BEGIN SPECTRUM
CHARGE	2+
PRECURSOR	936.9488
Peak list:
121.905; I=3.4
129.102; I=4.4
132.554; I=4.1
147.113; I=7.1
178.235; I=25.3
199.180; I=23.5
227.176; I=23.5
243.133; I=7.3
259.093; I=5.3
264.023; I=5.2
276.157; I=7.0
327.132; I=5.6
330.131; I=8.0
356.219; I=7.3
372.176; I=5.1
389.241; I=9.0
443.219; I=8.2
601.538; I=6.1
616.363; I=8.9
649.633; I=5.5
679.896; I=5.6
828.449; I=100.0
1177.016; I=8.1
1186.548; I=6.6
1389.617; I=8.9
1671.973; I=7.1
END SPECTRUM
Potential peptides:
1. ILEEAMENDPDNLIEK, 99%
Backbone bonds with an ion: 7 of 15 | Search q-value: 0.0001 | Protein's organism: Trichoplusia ni | Residues the ladder does not order: E4-D9, P10-D11, N12-L13
Interpreted peaks: 129.10 [y1-18], 147.11 [y1], 199.18 [a2], 227.18 [b2], 243.13 [int LE], 259.09 [int EE], 276.16 [y2], 327.13 [int NDP], 330.13 [int EEA], 356.22 [b3], 372.18 [int LEE], 389.24 [y3], 616.36 [y5], 828.45 [y7]

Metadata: The study's record names Spodoptera frugiperda and Trichoplusia ni. Sample conditions: strain: High Five; material: cells; extract: tryptic peptides, high pH reversed-phase prefractionated; method: MaxQuant Andromeda peak list, HCD FTMS. Proteolytic enzyme: trypsin. Processing: isotope clusters collapsed and converted to charge 1; other peaks left as measured.